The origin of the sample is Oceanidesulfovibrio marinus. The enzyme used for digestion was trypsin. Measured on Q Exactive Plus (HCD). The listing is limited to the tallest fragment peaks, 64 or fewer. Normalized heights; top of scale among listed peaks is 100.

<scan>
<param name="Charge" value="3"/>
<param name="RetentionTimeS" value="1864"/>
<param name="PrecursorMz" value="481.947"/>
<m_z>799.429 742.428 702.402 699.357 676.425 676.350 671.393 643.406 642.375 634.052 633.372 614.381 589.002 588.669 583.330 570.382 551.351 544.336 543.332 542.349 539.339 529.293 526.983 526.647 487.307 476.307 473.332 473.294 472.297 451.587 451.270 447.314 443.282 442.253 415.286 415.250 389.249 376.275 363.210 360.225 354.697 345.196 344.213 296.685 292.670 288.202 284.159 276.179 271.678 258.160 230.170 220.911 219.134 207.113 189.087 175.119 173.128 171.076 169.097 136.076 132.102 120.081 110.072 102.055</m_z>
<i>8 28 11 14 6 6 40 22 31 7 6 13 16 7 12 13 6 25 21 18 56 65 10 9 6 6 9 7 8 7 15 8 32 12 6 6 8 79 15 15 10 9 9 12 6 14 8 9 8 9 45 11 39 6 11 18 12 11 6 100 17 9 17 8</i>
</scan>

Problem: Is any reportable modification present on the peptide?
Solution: Yes, specifically a TMT 6/10/11-plex tag on the N-terminus and a TMT 6/10/11-plex tag on K8.

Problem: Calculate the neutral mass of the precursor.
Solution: Neutral mass = 3 × (m/z − 1.00728) = 1442.819 Da.

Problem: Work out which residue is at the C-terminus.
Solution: K (lysine).

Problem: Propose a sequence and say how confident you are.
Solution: (tmt)-NVVEAYYK(tmt), probability 99%

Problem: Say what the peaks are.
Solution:
mz,ion
102.055,Imm-E
136.076,Imm-Y
230.170,whole tag
344.213,b1
376.275,y1
415.286,a2
443.282,b2
539.339,y2
542.349,b3
671.393,b4
702.402,y3
742.428,b5

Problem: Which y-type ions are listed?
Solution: y1, y2 and y3.